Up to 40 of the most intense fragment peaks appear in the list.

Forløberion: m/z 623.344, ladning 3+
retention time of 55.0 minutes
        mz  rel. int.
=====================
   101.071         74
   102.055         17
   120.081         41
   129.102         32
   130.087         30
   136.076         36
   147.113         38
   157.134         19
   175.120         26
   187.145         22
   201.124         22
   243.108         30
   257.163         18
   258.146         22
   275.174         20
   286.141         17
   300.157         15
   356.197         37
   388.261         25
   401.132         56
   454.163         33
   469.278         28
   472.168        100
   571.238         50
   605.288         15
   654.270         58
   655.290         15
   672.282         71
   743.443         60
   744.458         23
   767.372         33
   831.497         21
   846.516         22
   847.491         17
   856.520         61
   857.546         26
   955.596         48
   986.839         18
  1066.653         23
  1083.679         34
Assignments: 147.113 -> y1 +K, 275.174 -> y2 +Q, 388.261 -> y3 +I, 743.443 -> y6 +NQL, 856.520 -> y7 +L, 955.596 -> y8 +V, 401.132 -> b3 +(+42.01)-END, 472.168 -> b4 +A, 571.238 -> b5 +V, 672.282 -> b6 +T, 129.102 -> y1-H2O, 130.087 -> y1-NH3, 257.163 -> y2-H2O, 258.146 -> y2-NH3, 454.163 -> b4-H2O, 654.270 -> b6-H2O, 201.124 -> int VT, 243.108 -> int NQ, 286.141 -> int DAV, 469.278 -> int LNQL, 101.071 -> imm Q, 102.055 -> imm E
Best hit: (+42.01)-ENDAVTIQVLNQLIQK, 99%
Modifications: acetylation on the N-terminus | Molecular formula: C81H138N22O28 | Intensity explained: 67% | Bonds covered: 10 of 15 | Species: Homo sapiens | Observed mass: 1867.010 Da | Residues whose order the peaks leave open: E1-D3, I7-Q8, N11-L13

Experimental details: Sample from Homo sapiens. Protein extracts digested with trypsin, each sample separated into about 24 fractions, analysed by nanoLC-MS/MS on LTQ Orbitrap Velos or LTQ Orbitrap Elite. Enzymatic digestion was performed using trypsin. Fragmentation by HCD.